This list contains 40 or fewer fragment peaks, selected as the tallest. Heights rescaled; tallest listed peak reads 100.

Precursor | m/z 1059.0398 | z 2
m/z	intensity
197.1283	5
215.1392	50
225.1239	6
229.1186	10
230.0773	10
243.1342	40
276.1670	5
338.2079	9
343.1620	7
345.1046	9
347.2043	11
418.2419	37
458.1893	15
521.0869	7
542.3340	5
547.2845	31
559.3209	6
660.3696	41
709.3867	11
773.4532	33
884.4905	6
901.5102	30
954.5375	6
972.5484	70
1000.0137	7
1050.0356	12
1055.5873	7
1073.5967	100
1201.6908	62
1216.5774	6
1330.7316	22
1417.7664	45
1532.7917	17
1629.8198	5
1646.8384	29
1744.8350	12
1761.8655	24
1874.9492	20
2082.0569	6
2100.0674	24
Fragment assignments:
mz,ion
276.1670,y2
347.2043,y3
418.2419,y4
547.2845,y5
660.3696,y6
773.4532,y7
901.5102,y8
972.5484,y9
1073.5967,y10
1201.6908,y11
1330.7316,y12
1417.7664,y13
709.3867,y13 2+
1532.7917,y14
1646.8384,y15
1761.8655,y16
1874.9492,y17
243.1342,b2
1216.5774,b11
884.4905,y8-NH3
954.5375,y9-H2O
1055.5873,y10-H2O
1629.8198,y15-NH3
1744.8350,y16-NH3
225.1239,b2-H2O
338.2079,b3-H2O
215.1392,a2
1050.0356,precursor-H2O 2+
229.1186,int(LD)
230.0773,int(DN)
343.1620,int(LDN)
345.1046,int(DND)
458.1893,int(LDND)
Proposed sequence: EILDNDSEKTAQIIEAART (confidence 99%)
Calculated mass: 2116.0648 Da
Bond coverage: 16 of 18
Protein's organism: Caenorhabditis elegans
Precursor neutral mass: 2116.065 Da
Cleavage: one end was not made by the enzyme
Residues whose order the peaks leave open: E1-I2, R18-T19

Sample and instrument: Taxonomy: Caenorhabditis elegans. The sample: strain: syp-4::ha(ie29); gfp::cosa-1(meIs8); genotype: HA-tagged SYP-4, GFP-tagged COSA-1; material: meiotic nuclei from germline; time: young adult (48 hours after L1); medium: peptone-enriched nematode growth medium with E. coli OP50; treatment: bait: anti-HA antibody (SYP-4::HA); extract: anti-HA immunoprecipitation, in-gel digestion. The sample was digested using chymotrypsin.